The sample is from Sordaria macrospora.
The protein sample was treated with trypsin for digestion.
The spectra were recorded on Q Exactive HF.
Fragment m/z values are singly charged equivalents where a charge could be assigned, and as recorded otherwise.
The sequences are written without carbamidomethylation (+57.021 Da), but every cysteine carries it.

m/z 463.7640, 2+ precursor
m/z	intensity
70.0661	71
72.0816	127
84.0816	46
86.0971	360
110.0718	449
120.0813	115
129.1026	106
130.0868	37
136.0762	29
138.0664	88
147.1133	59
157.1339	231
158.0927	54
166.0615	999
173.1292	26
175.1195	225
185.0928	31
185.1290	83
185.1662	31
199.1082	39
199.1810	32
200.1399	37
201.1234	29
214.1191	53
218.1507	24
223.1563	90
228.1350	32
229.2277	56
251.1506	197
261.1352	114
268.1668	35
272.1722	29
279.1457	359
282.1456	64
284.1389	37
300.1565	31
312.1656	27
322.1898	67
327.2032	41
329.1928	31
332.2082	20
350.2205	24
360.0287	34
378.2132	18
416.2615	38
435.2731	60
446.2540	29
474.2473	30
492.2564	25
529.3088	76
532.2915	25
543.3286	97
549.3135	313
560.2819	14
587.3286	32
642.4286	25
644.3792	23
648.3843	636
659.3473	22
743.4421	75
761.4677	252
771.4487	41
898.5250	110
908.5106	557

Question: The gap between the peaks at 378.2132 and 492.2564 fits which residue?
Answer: With a residue mass of 114.0429, asparagine (N) matches the gap of 114.0432.

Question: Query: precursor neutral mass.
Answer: Computed: 925.513 Da. Method: (m/z − 1.00728) × 2.

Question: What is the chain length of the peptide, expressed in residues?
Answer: The peptide has 7 residues.

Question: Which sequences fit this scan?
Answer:
1. [Formyl]-HLVNIFR [90%]

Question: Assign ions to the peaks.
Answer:
72.08,imm V
86.10,imm L/I
110.07,imm H
120.08,imm F
138.07,a1
158.09,y1-NH3
166.06,b1
175.12,y1
200.14,int. NI-CO
214.12,int. VN
228.14,int. NI
251.15,a2
261.14,b2-H2O
279.15,b2
322.19,y2
327.20,int. LVN
350.22,a3
378.21,b3
435.27,y3
474.25,b4-H2O
492.26,b4
532.29,y4-NH3
549.31,y4
587.33,b5-H2O
648.38,y5
761.47,y6

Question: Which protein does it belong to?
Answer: Uncharacterized protein (SMACR_00877, A0A8S8ZJP6), residues 210 to 216 (other genes whose proteins hold it: 1).